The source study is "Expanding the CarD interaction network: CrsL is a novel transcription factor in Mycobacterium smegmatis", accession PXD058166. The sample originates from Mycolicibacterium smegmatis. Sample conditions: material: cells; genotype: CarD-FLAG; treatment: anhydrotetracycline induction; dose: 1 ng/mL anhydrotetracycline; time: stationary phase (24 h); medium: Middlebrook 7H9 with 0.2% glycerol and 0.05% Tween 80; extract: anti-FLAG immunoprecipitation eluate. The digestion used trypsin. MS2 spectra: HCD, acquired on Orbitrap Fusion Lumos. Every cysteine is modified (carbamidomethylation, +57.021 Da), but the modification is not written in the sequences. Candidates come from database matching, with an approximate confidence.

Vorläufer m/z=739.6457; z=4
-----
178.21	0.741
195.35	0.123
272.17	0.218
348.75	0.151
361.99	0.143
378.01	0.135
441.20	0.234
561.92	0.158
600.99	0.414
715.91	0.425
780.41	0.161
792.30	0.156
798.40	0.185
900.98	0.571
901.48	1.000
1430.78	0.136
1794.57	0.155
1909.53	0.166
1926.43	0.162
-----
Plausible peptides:
  ILPVEDMPFLPDGTPVDIILNTHGVPR, toss-up
Peak identities:
-----
178.21	0.741 [none]
195.35	0.123 [none]
272.17	0.218 [y2+]
348.75	0.151 [none]
361.99	0.143 [none]
378.01	0.135 [none]
441.20	0.234 [PVED internal]
561.92	0.158 [none]
600.99	0.414 [y17+++]
715.91	0.425 [y13++]
780.41	0.161 [y7+]
792.30	0.156 [none]
798.40	0.185 [b7+]
900.98	0.571 [y17++]
901.48	1.000 [y17++ 13C]
1430.78	0.136 [y13+]
1794.57	0.155 [none]
1909.53	0.166 [none]
1926.43	0.162 [none]
-----